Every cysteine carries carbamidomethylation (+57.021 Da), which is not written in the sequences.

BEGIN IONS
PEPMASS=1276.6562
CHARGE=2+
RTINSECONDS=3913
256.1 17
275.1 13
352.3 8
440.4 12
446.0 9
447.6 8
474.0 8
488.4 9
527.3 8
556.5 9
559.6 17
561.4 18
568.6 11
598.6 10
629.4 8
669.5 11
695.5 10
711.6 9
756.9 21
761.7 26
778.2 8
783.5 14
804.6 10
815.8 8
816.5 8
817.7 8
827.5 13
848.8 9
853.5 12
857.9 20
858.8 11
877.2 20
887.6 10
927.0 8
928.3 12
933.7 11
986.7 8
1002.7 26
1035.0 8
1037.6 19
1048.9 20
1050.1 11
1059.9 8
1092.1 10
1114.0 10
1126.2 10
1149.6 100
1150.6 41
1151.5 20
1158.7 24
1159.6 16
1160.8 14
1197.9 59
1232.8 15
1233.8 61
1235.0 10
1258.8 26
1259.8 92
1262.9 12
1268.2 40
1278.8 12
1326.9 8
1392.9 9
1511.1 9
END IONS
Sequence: ASPASLAALANTSYSTATISADRGQK (highly likely)
Modifications: none | Chemical formula: C107H178N32O40 | Calculated mass: 2551.2878 Da | Precursor mass error: +3.9 ppm
Peak labels: y24++ (1197.9) | b3 (256.1) | y2 (275.1) | b10 (853.5) | b8 (669.5) | b7 (598.6) | y4 (488.4) | b6 (527.3)

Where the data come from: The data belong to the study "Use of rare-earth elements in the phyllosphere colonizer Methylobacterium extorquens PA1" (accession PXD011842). Derived from Methylorubrum extorquens PA1. Conditions of this sample: strain: PA1; material: bacterial cells. For digestion, trypsin was used. MS instrument: Orbitrap Fusion | fragmentation: HCD. Fragment tolerance: 0.5 m/z.